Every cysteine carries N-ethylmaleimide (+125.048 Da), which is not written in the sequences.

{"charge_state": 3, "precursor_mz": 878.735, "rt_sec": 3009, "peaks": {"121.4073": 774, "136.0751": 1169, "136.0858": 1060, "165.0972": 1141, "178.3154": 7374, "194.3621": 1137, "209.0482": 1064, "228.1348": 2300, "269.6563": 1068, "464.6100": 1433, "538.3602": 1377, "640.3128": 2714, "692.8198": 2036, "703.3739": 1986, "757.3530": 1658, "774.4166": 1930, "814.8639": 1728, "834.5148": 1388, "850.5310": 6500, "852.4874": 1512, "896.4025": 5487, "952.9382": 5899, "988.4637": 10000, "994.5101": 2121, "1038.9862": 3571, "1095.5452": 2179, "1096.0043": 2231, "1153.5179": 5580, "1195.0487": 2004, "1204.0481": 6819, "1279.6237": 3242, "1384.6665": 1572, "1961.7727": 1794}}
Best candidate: AGVTDNTAIYDESW[Oxidation]TGYASRPESK
Chance of being right: 75%
Other possibilities: other, 25%
Explained peaks: 988.4637 (y17++) | 1204.0481 (y21++) | 952.9382 (y16++) | 1153.5179 (y20++) | 896.4025 (y15++) | 1038.9862 (y18++) | 1279.6237 (y11-H2O+) | 640.3128 (y11-H2O++) | 228.1348 (b3+) | 1096.0043 (y19++) | 1095.5452 (y10+) | 994.5101 (y9+) | 692.8198 (y12++) | 1195.0487 (y21-H2O++) | 703.3739 (y6+) | 774.4166 (y7+) | 814.8639 (y14++) | 757.3530 (y13++) | 1384.6665 (y12+) | 136.0751 (imm. Y)

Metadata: Species in the dataset: Yarrowia lipolytica and Rhodotorula toruloides. Sample details: strain: IFO0880; material: cells; method: label-free data-dependent acquisition, Orbitrap Fusion Lumos. Proteins were cut into peptides with trypsin. The peptide ions were fragmented by HCD.